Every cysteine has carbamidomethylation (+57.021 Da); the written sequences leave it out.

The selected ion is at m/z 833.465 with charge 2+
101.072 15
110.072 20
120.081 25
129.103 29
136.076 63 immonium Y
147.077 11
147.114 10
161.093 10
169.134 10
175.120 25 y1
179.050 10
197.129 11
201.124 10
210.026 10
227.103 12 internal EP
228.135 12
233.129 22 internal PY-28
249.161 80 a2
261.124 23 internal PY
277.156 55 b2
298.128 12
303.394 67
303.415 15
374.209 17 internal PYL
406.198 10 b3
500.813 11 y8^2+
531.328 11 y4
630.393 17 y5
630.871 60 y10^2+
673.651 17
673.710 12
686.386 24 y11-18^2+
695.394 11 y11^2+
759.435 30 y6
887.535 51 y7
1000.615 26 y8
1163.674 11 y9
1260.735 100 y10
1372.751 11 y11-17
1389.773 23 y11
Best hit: YLEPYLKEVVKER
Confidence in the match: 0.99
Modified residues: none
Elemental formula: C78H124N18O22
Matched intensity: 69%
Bonds covered: 9 of 12
Organism: Drosophila melanogaster
Residues the ladder does not order: Y1-L2, V10-E12

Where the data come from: Species sampled: Drosophila melanogaster. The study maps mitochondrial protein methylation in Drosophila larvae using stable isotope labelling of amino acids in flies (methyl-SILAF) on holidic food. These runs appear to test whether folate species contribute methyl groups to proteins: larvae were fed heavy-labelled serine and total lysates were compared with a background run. Digestion of the proteins employed trypsin. Frag. method: HCD.